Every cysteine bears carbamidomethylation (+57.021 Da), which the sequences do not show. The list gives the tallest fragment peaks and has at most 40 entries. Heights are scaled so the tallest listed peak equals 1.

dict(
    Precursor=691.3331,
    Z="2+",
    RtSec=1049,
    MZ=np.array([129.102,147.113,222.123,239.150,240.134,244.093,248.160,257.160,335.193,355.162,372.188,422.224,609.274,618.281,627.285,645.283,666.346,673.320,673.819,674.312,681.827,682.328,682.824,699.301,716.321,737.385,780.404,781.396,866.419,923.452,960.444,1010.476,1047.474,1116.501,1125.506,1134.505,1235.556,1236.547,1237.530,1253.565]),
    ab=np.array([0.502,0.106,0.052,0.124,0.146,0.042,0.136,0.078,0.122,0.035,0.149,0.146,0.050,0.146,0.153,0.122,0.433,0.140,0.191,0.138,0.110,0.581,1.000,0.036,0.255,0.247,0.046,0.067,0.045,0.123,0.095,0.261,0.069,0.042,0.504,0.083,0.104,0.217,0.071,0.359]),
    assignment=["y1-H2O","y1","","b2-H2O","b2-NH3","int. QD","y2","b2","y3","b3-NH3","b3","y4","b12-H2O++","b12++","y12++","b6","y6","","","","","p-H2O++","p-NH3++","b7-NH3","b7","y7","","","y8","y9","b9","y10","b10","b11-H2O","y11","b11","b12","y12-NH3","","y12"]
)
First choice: KQDSGEAPFSSTK - 99%
Modifications: none | Molecular formula: C58H92N16O23 | Theoretical neutral mass: 1380.6521 Da | Error: -0.3 ppm | Bond coverage: 11 of 12

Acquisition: The sample: run type: standard. Fragmentation was done with HCD. These are synthetic peptides, not a digest.